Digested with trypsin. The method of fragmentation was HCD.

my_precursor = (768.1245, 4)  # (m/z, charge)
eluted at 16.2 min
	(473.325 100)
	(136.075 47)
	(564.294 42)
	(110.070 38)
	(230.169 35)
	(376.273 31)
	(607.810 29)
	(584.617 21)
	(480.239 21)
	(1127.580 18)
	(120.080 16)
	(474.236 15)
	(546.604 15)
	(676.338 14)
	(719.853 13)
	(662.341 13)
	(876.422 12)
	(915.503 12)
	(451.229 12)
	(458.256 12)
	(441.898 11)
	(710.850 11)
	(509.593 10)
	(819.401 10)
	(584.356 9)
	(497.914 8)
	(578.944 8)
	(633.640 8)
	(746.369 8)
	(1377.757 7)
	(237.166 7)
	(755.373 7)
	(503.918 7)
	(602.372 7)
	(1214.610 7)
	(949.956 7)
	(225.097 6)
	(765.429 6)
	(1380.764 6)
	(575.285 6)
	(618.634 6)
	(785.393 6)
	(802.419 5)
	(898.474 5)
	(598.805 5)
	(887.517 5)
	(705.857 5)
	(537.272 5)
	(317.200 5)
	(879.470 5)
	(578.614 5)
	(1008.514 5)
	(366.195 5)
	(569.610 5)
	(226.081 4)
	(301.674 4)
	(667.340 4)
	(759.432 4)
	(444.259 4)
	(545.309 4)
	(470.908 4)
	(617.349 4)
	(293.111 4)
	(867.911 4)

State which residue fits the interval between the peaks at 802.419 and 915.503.
The gap amounts to 113.084; the matching residue is leucine or isoleucine (L/I) at residue mass 113.084.

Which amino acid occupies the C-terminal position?
Lysine, K.

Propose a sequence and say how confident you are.
(+229.16)-TRDEALPDSHSAQNFYENYEPK(+229.16)
How sure: 0.99
Close rivals: n/a

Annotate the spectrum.
376.273: y1 +K(+229.16), 473.325: y2 +P, 237.166: y2++, 602.372: y3 +E, 765.429: y4 +Y, 879.470: y5 +N, 1008.514: y6 +E, 301.674: b3++ +(+229.16)-TRD, 366.195: b4++ +E, 802.419: b5 +A, 915.503: b6 +L, 458.256: b6++, 1127.580: b8 +PD, 564.294: b8++, 1214.610: b9 +S, 607.810: b9++, 676.338: b10++ +H, 451.229: b10+++, 719.853: b11++ +S, 480.239: b11+++, 755.373: b12++ +A, 503.918: b12+++, 819.401: b13++ +Q, 546.604: b13+++, 876.422: b14++ +N, 584.617: b14+++, 949.956: b15++ +F, 633.640: b15+++, 584.356: y3-H2O, 785.393: b5-NH3, 898.474: b6-NH3, 598.805: b9-H2O++, 667.340: b10-H2O++, 710.850: b11-H2O++, 746.369: b12-H2O++, 867.911: b14-NH3++, 225.097: internal SH, 293.111: internal YE, 110.070: Imm-H, 120.080: Imm-F, 136.075: Imm-Y, 230.169: cleaved tag

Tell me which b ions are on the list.
b3, b4, b5, b6, b8, b9, b10, b11, b12, b13, b14 and b15.

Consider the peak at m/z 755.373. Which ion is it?
m/z 755.373 is labelled b12++, which refers to the first 12 residues (TRDEALPDSHSA), charge 2+.